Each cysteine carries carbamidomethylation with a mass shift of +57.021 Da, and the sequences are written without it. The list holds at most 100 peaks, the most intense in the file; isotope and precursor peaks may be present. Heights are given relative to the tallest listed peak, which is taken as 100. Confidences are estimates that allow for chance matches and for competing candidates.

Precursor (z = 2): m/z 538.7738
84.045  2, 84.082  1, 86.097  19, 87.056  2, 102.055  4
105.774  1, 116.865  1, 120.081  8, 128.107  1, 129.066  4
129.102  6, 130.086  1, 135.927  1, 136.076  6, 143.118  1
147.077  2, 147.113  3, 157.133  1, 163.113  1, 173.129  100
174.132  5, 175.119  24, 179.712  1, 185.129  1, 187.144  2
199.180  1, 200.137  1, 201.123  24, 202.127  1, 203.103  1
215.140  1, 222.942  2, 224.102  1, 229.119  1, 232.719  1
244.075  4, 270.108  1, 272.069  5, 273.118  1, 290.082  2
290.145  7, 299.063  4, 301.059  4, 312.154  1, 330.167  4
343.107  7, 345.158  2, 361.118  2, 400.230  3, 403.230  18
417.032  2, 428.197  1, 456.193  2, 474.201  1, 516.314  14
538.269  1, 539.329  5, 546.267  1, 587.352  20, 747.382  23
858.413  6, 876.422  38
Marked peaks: y_1 at 175.119, y_2 at 290.145, y_3 at 403.230, y_4 at 516.314, y_5 at 587.352, y_6 at 747.382, y_7 at 876.422, b_2 at 201.123, b_3 at 330.167, y_2-NH3 at 273.118, y_7-H2O at 858.413, b_3-H2O at 312.154, a_2 at 173.129, internal AI-CO at 157.133, internal AI at 185.129, internal ID at 229.119, internal EC-H2O at 272.069, internal EC at 290.082, internal ECA-H2O at 343.107, internal CAI at 345.158, internal ECA at 361.118, internal IECA at 474.201, immonium E-H2O at 84.045, immonium L/I at 86.097, immonium E at 102.055, a_2 isotope at 174.132, b_2 isotope at 202.127
Peptide: SIECAIIDR
Est. probability: 99%
Modified residues: only the fixed ones | Monoisotopic mass: 1075.5332 Da | Matched intensity: 81% | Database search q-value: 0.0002 | Observed mass: 1075.533 Da | Order taken from the database: S1-I2

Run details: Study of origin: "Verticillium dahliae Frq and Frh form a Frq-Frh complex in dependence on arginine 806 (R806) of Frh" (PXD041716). Sample origin: Verticillium dahliae JR2. Experimental condition: strain: JR2; material: mycelium; medium: simulated xylem medium; time: 2 days; extract: GFP pull-down eluate. Digest: trypsin. Which instrument? Q Exactive HF. The peak lists were processed by MaxQuant, which moves fragments of known charge to their 1+ m/z.